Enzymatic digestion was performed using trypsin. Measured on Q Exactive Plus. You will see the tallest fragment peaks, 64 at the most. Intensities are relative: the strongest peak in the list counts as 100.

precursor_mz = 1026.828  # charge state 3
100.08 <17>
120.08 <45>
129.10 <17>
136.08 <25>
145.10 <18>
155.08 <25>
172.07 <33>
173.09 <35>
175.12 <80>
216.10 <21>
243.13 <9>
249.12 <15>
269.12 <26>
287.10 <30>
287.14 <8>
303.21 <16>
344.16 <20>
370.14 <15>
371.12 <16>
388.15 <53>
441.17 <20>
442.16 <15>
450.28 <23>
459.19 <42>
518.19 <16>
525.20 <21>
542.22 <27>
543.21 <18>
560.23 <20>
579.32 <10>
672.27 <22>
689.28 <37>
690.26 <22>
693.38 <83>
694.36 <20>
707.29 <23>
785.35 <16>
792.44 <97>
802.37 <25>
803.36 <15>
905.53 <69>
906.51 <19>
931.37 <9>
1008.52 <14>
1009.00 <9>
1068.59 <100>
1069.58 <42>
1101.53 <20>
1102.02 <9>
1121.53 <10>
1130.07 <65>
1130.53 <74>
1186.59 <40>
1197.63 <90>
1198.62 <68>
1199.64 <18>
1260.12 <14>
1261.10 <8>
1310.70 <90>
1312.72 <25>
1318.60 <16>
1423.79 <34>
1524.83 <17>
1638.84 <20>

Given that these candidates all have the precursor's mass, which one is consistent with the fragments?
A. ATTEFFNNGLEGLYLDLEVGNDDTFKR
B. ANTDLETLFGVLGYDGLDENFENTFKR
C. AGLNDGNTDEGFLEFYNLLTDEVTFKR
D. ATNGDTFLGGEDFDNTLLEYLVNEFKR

Answer: D

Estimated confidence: 99%
Peak assignments: y1 175.12; y2 303.21; y3 450.28; y4 579.32; y5 693.38; y6 792.44; y7 905.53; y8 1068.59; y9 1197.63; y10 1310.70; y11 1423.79; y12 1524.83; y16++ 1008.52; y18++ 1101.53; y19++ 1130.07; y20++ 1186.59; y21++ 1260.12; b2 173.09; b3 287.14; b4 344.16; b5 459.19; b6 560.23; b7 707.29; y19-NH3++ 1121.53; b2-H2O 155.08; b3-H2O 269.12; b5-H2O 441.17; b5-NH3 442.16; b6-H2O 542.22; b6-NH3 543.21; b7-H2O 689.28; b7-NH3 690.26; b8-H2O 802.37; b8-NH3 803.36; a2 145.10; int NG 172.07; int TN 216.10; int LE 243.13; int TF 249.12; int NGD 287.10; int TNGD 388.15; Imm-F 120.08; Imm-Y 136.08